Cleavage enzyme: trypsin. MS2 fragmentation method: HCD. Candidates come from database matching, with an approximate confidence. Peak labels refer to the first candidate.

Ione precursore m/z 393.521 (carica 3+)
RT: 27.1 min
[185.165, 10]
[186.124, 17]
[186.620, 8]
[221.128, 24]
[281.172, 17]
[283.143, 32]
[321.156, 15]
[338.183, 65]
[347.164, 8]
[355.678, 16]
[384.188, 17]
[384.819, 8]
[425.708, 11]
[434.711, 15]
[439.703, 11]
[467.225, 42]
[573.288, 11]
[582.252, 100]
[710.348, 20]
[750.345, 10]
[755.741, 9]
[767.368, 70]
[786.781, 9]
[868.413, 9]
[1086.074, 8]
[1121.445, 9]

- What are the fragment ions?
  int GK 186.12
a2 283.14
y2-NH3 321.16
y2 338.18
y5-NH3^2 347.16
y5^2 355.68
y6^2 384.19
y7-H2O^2 425.71
y7^2 434.71
y3 467.23
y4 582.25
y5 710.35
y6-NH3 750.35
y6 767.37
y7 868.41

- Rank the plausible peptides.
  YFTGKDEYR
Estimated confidence: 99%
Runners-up: -

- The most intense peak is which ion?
  The ion at m/z 582.252 is y4, corresponding to the last 4 residues (DEYR), charge 1+.

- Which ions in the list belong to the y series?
  y2, y3, y4, y5, y6 and y7.

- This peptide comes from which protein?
  TonB-dependent receptor-related protein (CT0935, Q8KDV9), residues 316 to 324.

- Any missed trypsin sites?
  1, C-terminal to K5.